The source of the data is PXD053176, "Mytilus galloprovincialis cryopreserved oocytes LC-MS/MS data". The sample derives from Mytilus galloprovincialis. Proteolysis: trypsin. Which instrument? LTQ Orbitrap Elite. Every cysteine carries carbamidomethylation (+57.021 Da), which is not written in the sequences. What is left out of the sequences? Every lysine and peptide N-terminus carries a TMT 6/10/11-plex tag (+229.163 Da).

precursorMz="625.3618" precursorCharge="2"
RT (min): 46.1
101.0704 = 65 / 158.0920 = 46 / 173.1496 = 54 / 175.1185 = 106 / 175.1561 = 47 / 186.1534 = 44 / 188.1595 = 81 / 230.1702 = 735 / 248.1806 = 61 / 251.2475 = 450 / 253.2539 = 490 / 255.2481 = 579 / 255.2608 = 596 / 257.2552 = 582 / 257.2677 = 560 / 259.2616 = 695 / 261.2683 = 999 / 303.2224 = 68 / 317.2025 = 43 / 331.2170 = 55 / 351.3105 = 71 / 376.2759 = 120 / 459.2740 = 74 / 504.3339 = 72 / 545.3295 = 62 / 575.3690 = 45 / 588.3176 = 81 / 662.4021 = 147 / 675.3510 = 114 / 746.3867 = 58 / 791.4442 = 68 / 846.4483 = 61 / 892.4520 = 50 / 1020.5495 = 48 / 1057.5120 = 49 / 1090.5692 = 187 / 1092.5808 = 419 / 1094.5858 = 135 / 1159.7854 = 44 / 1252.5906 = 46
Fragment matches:
376.2759: y1 +K
504.3339: y2 +Q
575.3690: y3 +A
662.4021: y4 +S
791.4442: y5 +E
331.2170: b1 +T
459.2740: b2 +Q
588.3176: b3 +E
675.3510: b4 +S
746.3867: b5 +A
303.2224: a1
101.0704: imm(Q)
230.1702: intact tag
Potential peptides:
#1 TQESAQK [90%]
Mods: only the fixed ones
Calculated mass: 1248.7080 Da
Precursor mass error: +0.9 ppm
Share of listed intensity explained: 20%
Backbone bonds with an ion: 6 of 6
Observed mass: 1248.709 Da
Cleavage: one end was not made by the enzyme
Order not fixed by the main ion series: none